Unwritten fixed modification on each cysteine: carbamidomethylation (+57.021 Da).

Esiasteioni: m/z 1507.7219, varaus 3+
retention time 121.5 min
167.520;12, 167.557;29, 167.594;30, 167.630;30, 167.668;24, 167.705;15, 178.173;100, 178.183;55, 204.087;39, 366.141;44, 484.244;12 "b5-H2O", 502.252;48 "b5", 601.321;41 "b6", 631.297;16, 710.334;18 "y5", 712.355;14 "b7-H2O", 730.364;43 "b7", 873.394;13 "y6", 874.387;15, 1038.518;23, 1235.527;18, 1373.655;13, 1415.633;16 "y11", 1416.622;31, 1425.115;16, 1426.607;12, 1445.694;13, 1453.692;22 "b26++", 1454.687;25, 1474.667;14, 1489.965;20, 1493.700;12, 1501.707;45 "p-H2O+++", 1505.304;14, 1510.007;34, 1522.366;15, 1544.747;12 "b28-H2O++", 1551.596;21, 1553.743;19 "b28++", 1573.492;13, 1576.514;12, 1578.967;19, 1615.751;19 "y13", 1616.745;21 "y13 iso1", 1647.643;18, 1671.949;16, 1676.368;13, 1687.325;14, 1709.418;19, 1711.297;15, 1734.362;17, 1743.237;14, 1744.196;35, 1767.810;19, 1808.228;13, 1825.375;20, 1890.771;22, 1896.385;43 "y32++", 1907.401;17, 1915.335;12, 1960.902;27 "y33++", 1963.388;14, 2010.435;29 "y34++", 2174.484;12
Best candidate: VSDTVVEPYNATLSVHQ(deam)LVENTDETYSIDNEALYDICFR
Posterior probability: 20%
Lower-ranked matches: VSDTVVEPYN(deam)ATLSVHQLVENTDETYSIDNEALYDICFR (15%); VSDTVVEPYNATLSVHQLVEN(deam)TDETYSIDNEALYDICFR (10%)
The fragments leave the site open.
Precursor neutral mass: 4520.144 Da

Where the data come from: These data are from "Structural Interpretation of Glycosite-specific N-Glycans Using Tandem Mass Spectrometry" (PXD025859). Proteins reduced (DTT), alkylated (iodoacetamide), trypsin digested twice, desalted on C18/HLB; intact glycopeptides enriched by Oasis MAX and/or ZIC-HILIC in different orders; some treated with exoglycosidases; LC-MS/MS on Orbitrap Fusion Lumos with stepped collision energy. Recorded for this sample: organism: Mus musculus; material: brain; treatment: sialidase. Proteins were digested with trypsin. Acquisition: HCD on Orbitrap Fusion Lumos.